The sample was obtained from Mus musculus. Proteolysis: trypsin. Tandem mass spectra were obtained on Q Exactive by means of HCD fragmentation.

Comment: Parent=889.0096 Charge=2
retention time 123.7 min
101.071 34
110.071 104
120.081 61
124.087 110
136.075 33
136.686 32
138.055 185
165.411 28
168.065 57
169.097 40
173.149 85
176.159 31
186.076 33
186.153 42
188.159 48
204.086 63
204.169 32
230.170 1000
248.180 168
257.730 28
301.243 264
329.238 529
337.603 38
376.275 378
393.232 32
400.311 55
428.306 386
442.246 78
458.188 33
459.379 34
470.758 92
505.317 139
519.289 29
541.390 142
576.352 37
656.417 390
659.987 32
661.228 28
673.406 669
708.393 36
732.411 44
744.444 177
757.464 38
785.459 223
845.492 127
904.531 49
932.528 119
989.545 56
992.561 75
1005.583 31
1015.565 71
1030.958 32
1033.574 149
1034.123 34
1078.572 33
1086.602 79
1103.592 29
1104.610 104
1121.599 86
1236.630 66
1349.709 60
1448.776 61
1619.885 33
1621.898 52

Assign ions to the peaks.
120.081 imm(F) | 169.097 internal AP | 230.170 cleaved tag | 301.243 a1 | 329.238 b1 | 376.275 y1 | 400.311 a2 | 428.306 b2 | 505.317 y2 | 541.390 b3 | 576.352 y3 | 656.417 b4 | 673.406 y4 | 744.444 y5 | 757.464 a5 | 785.459 b5 | 845.492 y6 | 904.531 a6 | 932.528 b6 | 992.561 y7 | 1005.583 a7 | 1015.565 b7-H2O | 1033.574 b7 | 1086.602 b8-H2O | 1103.592 y8-H2O | 1104.610 b8 | 1121.599 y8 | 1236.630 y9 | 1349.709 y10 | 1448.776 y11

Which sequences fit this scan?
[TMT6plex]-VVLDEFTAPAEK[TMT6plex] - confident

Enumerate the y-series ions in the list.
y1, y2, y3, y4, y5, y6, y7, y8, y9, y10 and y11.

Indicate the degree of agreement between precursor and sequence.
The m/z calculates to 889.0110, so the error is -1.6 ppm.

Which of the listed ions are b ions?
b1, b2, b3, b4, b5, b6, b7 and b8.